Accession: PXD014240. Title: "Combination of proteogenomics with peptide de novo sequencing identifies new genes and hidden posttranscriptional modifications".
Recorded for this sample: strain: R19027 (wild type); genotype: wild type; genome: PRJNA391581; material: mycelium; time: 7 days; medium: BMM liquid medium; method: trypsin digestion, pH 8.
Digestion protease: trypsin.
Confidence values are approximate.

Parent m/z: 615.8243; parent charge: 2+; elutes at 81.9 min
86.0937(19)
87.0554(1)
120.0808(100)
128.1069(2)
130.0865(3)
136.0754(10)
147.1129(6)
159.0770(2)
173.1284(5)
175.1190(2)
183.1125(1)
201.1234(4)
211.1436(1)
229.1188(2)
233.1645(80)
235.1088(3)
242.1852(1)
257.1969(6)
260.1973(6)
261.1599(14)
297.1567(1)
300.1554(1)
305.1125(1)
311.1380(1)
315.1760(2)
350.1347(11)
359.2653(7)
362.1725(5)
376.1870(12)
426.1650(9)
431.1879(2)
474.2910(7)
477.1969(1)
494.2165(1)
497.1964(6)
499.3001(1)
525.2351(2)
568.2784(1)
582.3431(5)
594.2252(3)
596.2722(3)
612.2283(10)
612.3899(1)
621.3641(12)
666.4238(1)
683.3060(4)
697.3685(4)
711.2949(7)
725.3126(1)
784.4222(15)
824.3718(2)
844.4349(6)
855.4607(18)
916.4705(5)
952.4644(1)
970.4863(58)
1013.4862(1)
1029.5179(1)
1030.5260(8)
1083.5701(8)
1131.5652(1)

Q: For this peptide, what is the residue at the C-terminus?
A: K (lysine).

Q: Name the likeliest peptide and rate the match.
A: FLDAYFDVLK, very strong

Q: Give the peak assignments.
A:
y1	147.1129
y2	260.1973
y3	359.2653
y4	474.2910
y5	621.3641
y6	784.4222
y7	855.4607
y8	970.4863
y9	1083.5701
b2	261.1599
b3	376.1870
y1-NH3	130.0865
y2-H2O	242.1852
a2	233.1645
internal-LD	229.1188
internal-AY	235.1088
internal-LDA	300.1554
internal-YF	311.1380
internal-DAY	350.1347
internal-FDV	362.1725
internal-YFD	426.1650
internal-YFDV	525.2351
imm(F)	120.0808
imm(Y)	136.0754
Probably co-isolated: VTNAFDFFLR, 2+, precursor 615.32. Ions: y1 175.1190, b2 201.1234, y4 582.3431, y5 697.3685, y6 844.4349, y8 1029.5179